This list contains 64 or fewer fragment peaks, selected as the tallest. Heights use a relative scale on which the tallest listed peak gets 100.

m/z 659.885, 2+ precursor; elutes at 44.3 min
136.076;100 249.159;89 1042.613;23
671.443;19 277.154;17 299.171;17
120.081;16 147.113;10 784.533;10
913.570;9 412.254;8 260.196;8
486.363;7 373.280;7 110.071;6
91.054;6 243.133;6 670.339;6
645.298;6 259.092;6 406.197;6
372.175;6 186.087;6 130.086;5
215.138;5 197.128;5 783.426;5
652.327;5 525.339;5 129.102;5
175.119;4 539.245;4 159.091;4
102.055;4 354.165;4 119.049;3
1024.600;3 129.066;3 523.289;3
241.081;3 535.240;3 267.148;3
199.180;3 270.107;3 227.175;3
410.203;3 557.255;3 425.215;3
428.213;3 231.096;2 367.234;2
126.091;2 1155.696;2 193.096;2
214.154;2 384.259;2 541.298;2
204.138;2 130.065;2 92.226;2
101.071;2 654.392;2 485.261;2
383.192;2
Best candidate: YIEELGQLLIK
Probability: 0.99
Modified residues: none
Cleavages seen: 9 of 10
Protein match: Apolipophorins (apolpp, Q9V496)
Protein positions: 2697-2707
Species: Drosophila melanogaster
Neutral mass: 1317.755 Da
Annotated peaks:
Imm-Y: 136.076
a2+: 249.159
y9+: 1042.613
y6+: 671.443
b2+: 277.154
int LGQ: 299.171
y1+: 147.113
y7+: 784.533
y8+: 913.570
int LGQL: 412.254
y2+: 260.196
y4+: 486.363
y3+: 373.280
int IE: 243.133
int EE: 259.092
b3+: 406.197
int IEE: 372.175
int GQ: 186.087
y1-NH3+: 130.086
int IE-CO: 215.138
y1-H2O+: 129.102
Imm-E: 102.055
int IEE-H2O: 354.165
y9-H2O+: 1024.600
int EE-H2O: 241.081
b4+: 535.240
int LL-CO: 199.180
int LL: 227.175
int ELGQ: 428.213
int EE-CO: 231.096
y10+: 1155.696
Imm-Q: 101.071
int IEEL: 485.261

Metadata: Origin (species): Drosophila melanogaster. Conditions of this sample: material: larval hemolymph; genotype: fat body Mgat2-V5-TurboID (Golgi-targeted); treatment: wing disc ablation. The sample was digested using trypsin. Fragmentation by HCD; spectra measured on Q Exactive.